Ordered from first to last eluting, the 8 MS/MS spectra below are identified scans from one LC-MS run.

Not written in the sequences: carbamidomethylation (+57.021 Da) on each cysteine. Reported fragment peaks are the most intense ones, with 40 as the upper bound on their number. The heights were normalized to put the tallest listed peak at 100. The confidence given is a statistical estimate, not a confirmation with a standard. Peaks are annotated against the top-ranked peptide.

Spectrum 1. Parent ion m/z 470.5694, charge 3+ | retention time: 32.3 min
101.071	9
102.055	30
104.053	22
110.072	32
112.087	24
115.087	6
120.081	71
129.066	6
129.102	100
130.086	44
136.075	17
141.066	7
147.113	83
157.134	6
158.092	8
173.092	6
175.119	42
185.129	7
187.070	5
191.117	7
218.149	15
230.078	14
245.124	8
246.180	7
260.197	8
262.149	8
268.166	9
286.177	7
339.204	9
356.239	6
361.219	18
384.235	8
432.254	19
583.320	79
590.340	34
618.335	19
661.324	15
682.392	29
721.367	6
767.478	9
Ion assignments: {"175.119": "y1 +R", "262.149": "y2 +S", "361.219": "y3 +V", "432.254": "y4 +A", "661.324": "y6 +ND", "384.235": "b3 +RQV", "618.335": "b5 +SF", "158.092": "y1-NH3", "245.124": "y2-NH3", "356.239": "a3", "590.340": "a5", "101.071": "immonium Q", "104.053": "immonium M", "112.087": "immonium R-NH3", "120.081": "immonium F"}
Leading candidate: RQVSFMNDAVSR
Conf.: 0.99
Other candidates: n/a
Stretches of unproven order: R1-V3, S4-F5, N7-D8

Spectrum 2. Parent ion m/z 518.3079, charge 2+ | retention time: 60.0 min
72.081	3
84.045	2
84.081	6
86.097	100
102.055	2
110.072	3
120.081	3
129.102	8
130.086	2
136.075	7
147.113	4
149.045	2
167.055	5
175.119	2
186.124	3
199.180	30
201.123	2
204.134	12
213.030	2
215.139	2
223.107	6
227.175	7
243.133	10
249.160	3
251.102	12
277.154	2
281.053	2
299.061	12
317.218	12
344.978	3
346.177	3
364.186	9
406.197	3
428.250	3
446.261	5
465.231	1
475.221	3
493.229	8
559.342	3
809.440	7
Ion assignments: {"147.113": "y1 +K", "204.134": "y2 +G", "317.218": "y3 +I", "446.261": "y4 +E", "559.342": "y5 +I", "809.440": "y7 +SY", "227.175": "b2 +IL", "129.102": "y1-H2O", "130.086": "y1-NH3", "186.124": "y2-H2O", "428.250": "y4-H2O", "199.180": "a2", "201.123": "int. LS", "215.139": "int. IE-CO", "223.107": "int. SY-CO", "243.133": "int. IE", "249.160": "int. YI-CO", "251.102": "int. SY", "277.154": "int. YI", "346.177": "int. LSY-H2O", "364.186": "int. LSY", "406.197": "int. YIE", "493.229": "int. SYIE", "84.045": "immonium E-H2O", "84.081": "immonium K-NH3", "86.097": "immonium L/I", "102.055": "immonium E", "136.075": "immonium Y"}
Leading candidate: ILSYIEIGK
Conf.: 0.99
Other candidates: n/a
Stretches of unproven order: S3-Y4

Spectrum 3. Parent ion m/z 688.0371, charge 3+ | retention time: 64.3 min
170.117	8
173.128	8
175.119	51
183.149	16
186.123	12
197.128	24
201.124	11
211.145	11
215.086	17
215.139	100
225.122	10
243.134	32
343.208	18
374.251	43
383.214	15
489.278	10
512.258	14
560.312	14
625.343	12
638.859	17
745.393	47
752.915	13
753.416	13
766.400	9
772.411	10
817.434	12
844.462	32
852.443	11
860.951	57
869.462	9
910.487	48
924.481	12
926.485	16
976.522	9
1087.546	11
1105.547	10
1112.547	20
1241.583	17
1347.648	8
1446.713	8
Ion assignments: {"175.119": "y1 +R", "374.251": "y3 +AK", "489.278": "y4 +D", "560.312": "y5 +A", "745.393": "y7 +GQ", "844.462": "y8 +V", "638.859": "y11^2 +RYI", "752.915": "y13^2 +LD", "817.434": "y14^2 +E", "860.951": "y15^2 +S", "910.487": "y16^2 +V", "243.134": "b2 +EI", "1105.547": "b9", "852.443": "y15-NH3^2", "225.122": "b2-H2O", "924.481": "b8-H2O", "1087.546": "b9-H2O", "215.139": "a2", "753.416": "y13^2 M+1"}
Leading candidate: EIVSELDRYIVGQADAKR
Conf.: 0.99
Other candidates: n/a
Protein: ATP-dependent protease ATPase subunit HslU (hslU, A0A1I7NSZ4)
Residues: 8-25
Stretches of unproven order: E1-I2, L6-D7, R8-Y9, G12-Q13, A16-K17

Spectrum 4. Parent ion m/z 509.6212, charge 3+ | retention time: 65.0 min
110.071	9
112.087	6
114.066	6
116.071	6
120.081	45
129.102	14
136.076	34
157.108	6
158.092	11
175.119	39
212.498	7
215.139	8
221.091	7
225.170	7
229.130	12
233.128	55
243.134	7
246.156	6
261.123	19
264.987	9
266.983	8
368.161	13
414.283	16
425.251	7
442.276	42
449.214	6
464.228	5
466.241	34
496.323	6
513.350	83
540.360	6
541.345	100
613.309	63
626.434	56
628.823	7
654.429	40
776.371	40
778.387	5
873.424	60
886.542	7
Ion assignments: {"175.119": "y1 +R", "246.156": "y2 +A", "466.241": "y4 +GY", "613.309": "y5 +F", "776.371": "y6 +Y", "873.424": "y7 +P", "442.276": "b4", "541.345": "b5 +V", "654.429": "b6 +I", "157.108": "y1-H2O", "158.092": "y1-NH3", "229.130": "y2-NH3", "449.214": "y4-NH3", "425.251": "b4-NH3", "414.283": "a4", "513.350": "a5", "626.434": "a6", "215.139": "int. IT", "221.091": "int. GY", "233.128": "int. PY-CO", "261.123": "int. PY", "368.161": "int. YFG", "112.087": "immonium R-NH3", "120.081": "immonium F", "136.076": "immonium Y"}
Leading candidate: RITAVIPYFGYAR
Conf.: 0.99
Other candidates: n/a
Stretches of unproven order: R1-A4, G10-Y11

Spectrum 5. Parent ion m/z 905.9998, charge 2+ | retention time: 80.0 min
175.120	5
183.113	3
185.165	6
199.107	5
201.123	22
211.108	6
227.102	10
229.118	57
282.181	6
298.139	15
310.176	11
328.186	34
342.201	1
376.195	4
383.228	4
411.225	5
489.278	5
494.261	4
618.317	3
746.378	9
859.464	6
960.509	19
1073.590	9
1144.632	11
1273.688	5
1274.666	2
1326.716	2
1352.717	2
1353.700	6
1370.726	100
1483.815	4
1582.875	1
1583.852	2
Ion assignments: {"175.120": "y1 +R", "376.195": "y3 +SN", "489.278": "y4 +L", "618.317": "y5 +E", "746.378": "y6 +Q", "859.464": "y7 +I", "960.509": "y8 +T", "1073.590": "y9 +I", "1144.632": "y10 +A", "1273.688": "y11 +E", "1370.726": "y12 +P", "1483.815": "y13 +I", "1582.875": "y14 +V", "229.118": "b2 +EV", "328.186": "b3 +V", "1352.717": "y12-H2O", "1353.700": "y12-NH3", "211.108": "b2-H2O", "310.176": "b3-H2O", "201.123": "a2", "199.107": "int. PE-CO", "227.102": "int. PE", "298.139": "int. PEA", "411.225": "int. IPEA"}
Leading candidate: EVVIPEAITIQELSNR
Conf.: 0.99
Other candidates: n/a
Protein: Translation initiation factor IF-2 (infB, N0B8Q3)
Residues: 329-344
Stretches of unproven order: E1-V2, S14-N15

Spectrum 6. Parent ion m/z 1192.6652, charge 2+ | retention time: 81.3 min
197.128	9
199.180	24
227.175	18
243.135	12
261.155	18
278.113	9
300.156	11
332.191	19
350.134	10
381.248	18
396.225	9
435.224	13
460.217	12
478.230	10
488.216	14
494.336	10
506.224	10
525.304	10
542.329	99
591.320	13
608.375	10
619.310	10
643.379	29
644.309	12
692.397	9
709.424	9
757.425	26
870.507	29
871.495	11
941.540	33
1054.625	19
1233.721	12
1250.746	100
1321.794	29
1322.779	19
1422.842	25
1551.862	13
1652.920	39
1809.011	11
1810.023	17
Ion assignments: {"261.155": "y2 +NK", "332.191": "y3 +A", "542.329": "y5 +PL", "643.379": "y6 +T", "757.425": "y7 +N", "870.507": "y8 +I", "941.540": "y9 +A", "1054.625": "y10 +L", "1250.746": "y12 +PV", "1321.794": "y13 +A", "1422.842": "y14 +T", "1551.862": "y15 +E", "1652.920": "y16 +T", "1809.011": "y18 +GV", "227.175": "b2 +IL", "525.304": "y5-NH3", "1233.721": "y12-NH3", "199.180": "a2", "197.128": "int. PV", "243.135": "int. LE", "278.113": "int. GYG", "300.156": "int. LEG", "350.134": "int. EGY", "381.248": "int. APVL", "396.225": "int. PLAN", "494.336": "int. PVLAI", "608.375": "int. PVLAIN", "1810.023": "y18 M+1"}
Leading candidate: ILEGYGVTETAPVLAINTPLANK
Conf.: 0.90
Other candidates: n/a
Stretches of unproven order: E3-Y5, G6-V7, P12-V13, P19-L20, N22-K23

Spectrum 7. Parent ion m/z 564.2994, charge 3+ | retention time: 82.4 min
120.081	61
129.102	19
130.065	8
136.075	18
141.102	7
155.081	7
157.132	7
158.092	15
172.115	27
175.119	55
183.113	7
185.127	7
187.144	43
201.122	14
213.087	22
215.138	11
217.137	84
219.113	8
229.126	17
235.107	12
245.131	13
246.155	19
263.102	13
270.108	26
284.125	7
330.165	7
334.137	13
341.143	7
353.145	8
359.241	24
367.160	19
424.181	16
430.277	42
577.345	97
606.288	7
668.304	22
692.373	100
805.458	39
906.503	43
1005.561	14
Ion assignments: {"175.119": "y1 +R", "246.155": "y2 +A", "359.241": "y3 +L", "430.277": "y4 +A", "577.345": "y5 +F", "692.373": "y6 +D", "805.458": "y7 +L", "906.503": "y8 +T", "245.131": "b2 +MI", "158.092": "y1-NH3", "229.126": "y2-NH3", "668.304": "b7-H2O", "217.137": "a2", "155.081": "int. GP", "157.132": "int. AL-CO", "183.113": "int. TV-H2O", "185.127": "int. AL", "187.144": "int. TL-CO", "201.122": "int. TV", "213.087": "int. PD", "215.138": "int. TL", "219.113": "int. FA", "235.107": "int. DF-CO", "263.102": "int. DF", "270.108": "int. GPD", "284.125": "int. PDA", "330.165": "int. TLD", "334.137": "int. DFA", "341.143": "int. GPDA", "120.081": "immonium F"}
Leading candidate: MIGPDATVTLDFALAR
Conf.: 0.99
Other candidates: n/a
Protein: Adenylosuccinate lyase (SAMN04488557_1209, A0A1I7N3M6)
Residues: 314-329
Stretches of unproven order: M1-I2, G3-V8

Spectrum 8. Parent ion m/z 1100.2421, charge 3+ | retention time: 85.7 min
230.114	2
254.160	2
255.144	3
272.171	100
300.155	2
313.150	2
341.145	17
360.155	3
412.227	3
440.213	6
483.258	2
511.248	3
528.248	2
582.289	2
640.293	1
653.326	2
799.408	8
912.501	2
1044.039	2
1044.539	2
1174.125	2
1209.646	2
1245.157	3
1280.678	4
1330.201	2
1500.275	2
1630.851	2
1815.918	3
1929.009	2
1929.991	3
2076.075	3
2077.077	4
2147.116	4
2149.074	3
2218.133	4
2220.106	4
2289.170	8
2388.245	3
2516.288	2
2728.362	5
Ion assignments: {"272.171": "y2 +PR", "799.408": "y7", "912.501": "y8 +I", "1044.039": "y19^2", "1174.125": "y21^2 +FL", "1209.646": "y22^2 +A", "1245.157": "y23^2 +A", "1280.678": "y24^2 +A", "1330.201": "y25^2 +V", "1500.275": "y28^2 +PDK", "300.155": "b3 +AEV", "254.160": "y2-H2O", "255.144": "y2-NH3", "1630.851": "y15-NH3", "360.155": "int. PFD", "528.248": "int. PAPFD", "1044.539": "y19^2 M+1"}
Leading candidate: AEVPDKVAAAFLGERPTFGPGYIIPAPFDPR
Conf.: 0.90
Other candidates: n/a
Protein: Allosteric NADP-dependent malic enzyme (SAMN04488557_3471, A0A1I7NTR5)
Residues: 374-404
Stretches of unproven order: A1-V3, P4-K6, F11-L12, G13-I23, P25-D29, P30-R31

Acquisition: Organism(s): Hyphomicrobium sp. MC8b. Sample conditions: strain: MC8b; material: cells; medium: mineral minimal medium; time: exponential phase; genome: PRJEB40967. Enzyme used for proteolysis: trypsin. The instrument in this experiment was Q Exactive HF.